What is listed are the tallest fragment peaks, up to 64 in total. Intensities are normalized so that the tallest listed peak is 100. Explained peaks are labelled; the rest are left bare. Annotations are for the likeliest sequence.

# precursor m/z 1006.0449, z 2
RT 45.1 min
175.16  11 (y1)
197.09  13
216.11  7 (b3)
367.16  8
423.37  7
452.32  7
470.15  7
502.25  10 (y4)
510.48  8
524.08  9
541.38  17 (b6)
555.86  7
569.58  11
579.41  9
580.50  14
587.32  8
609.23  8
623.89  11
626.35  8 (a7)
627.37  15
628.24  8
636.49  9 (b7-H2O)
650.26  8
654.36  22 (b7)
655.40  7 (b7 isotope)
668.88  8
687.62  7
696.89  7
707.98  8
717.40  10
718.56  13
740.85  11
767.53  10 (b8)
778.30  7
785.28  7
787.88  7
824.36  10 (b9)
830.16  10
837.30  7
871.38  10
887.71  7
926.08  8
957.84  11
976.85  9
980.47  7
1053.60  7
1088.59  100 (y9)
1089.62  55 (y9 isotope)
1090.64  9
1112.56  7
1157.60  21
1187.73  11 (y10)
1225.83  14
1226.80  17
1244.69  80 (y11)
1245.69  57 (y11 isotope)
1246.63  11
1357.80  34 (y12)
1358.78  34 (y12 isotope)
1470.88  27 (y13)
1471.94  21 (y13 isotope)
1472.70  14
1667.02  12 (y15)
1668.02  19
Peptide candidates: {"SGAEPVLLGVPNFVELVDR": "very strong, 99%"}
Elemental formula: C91H147N23O28
Monoisotopic mass: 2010.0786 Da
Mass error: -1.7 ppm
Explained intensity: 55%
Bond coverage: 9 of 18
Residues the ladder does not order: S1-A3, P5-V6, P11-E15, L16-D18

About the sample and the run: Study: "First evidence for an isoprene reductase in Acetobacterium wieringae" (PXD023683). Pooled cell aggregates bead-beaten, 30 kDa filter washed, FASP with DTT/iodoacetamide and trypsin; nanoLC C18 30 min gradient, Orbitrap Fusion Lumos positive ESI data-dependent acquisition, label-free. Sample details: organism: enrichment culture (Acetobacterium wieringae and Comamonas sp.); material: cells; medium: H2/bicarbonate minimal medium; treatment: no isoprene; time: 10 days. Enzyme used for proteolysis: trypsin. Setup: Orbitrap Fusion Lumos, HCD. The fragment scans are low resolution (about ±0.5 m/z).